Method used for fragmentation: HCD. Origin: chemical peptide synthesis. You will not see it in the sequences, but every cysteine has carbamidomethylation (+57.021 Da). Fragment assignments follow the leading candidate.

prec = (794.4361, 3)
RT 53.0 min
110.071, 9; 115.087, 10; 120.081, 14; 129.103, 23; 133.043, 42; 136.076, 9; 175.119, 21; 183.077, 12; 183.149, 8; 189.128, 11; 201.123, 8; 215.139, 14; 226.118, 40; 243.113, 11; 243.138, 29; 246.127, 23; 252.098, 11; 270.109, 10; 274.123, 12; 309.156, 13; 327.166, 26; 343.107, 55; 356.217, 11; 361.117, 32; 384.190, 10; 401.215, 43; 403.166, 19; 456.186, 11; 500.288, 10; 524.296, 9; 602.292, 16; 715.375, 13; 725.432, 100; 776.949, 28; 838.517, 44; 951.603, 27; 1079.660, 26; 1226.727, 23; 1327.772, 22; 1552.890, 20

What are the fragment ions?
y1 175.119; y3 401.215; y4 500.288; y6 725.432; y7 838.517; y8 951.603; y9 1079.660; y10 1226.727; y11 1327.772; y13 1552.890; y13^2+ 776.949; b3 361.117; y3-NH3 384.190; b2-H2O 183.077; b3-H2O 343.107; internal-PQ 226.118; internal-CI-CO 246.127; internal-CI 274.123; internal-PQT-H2O 309.156; internal-PQT 327.166; internal-IEL 356.217; internal-CIE 403.166; internal-PQTFQ 602.292; internal-PQTFQI 715.375; immonium F 120.081; immonium C(cam) 133.043

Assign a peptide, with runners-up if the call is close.
#1 EACIELLPQTFQILPKVPER (confidence 99%)